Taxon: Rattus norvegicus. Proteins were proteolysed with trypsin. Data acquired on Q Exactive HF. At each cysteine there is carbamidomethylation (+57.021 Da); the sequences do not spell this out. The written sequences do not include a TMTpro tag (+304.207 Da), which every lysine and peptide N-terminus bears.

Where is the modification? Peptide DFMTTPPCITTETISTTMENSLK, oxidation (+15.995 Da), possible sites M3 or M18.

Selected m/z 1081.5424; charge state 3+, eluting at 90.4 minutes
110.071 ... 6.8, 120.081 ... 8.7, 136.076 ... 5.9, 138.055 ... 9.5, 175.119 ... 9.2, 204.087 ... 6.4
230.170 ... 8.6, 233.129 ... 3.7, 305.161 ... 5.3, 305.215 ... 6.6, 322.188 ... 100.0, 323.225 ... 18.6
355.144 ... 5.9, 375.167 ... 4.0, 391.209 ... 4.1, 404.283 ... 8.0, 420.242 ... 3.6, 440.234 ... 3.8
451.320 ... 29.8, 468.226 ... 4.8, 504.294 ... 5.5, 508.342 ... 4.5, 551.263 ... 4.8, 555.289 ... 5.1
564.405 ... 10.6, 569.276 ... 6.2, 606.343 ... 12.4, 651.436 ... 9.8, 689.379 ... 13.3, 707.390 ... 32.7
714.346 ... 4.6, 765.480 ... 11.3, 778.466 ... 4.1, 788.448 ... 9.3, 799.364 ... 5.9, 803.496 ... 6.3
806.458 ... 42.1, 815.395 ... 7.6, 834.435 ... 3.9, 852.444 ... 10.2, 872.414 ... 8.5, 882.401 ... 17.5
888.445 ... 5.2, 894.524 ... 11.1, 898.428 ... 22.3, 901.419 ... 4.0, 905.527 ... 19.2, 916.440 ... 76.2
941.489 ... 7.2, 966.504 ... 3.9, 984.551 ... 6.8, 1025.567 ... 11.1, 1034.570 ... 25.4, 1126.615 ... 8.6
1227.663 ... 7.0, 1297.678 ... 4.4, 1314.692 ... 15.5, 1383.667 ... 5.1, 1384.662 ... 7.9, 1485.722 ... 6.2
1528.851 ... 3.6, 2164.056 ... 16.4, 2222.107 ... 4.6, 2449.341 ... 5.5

Take b5 at 916.440, y6 at 1025.567 and y9 at 1314.692: this evidence fits M3 and not M18. The modification lies on M3, hence DFM(+15.99)TTPPCITTETISTTMENSLK.

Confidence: confident
Peaks accounted for: 451.320 y1; 564.405 y2; 651.436 y3; 765.480 y4; 894.524 y5; 1025.567 y6; 1126.615 y7; 1227.663 y8; 1314.692 y9; 420.242 b1; 714.346 b3; 815.395 b4; 916.440 b5; 1383.667 b9; 555.289 y7-NH3^2+; 1297.678 y9-NH3; 852.444 b5-CH4SO; 898.428 b5-H2O; 888.445 a5; 355.144 int PPC; 468.226 int PPCI; 569.276 int PPCIT; 120.081 imm F; 305.215 whole tag; 1384.662 b9 13C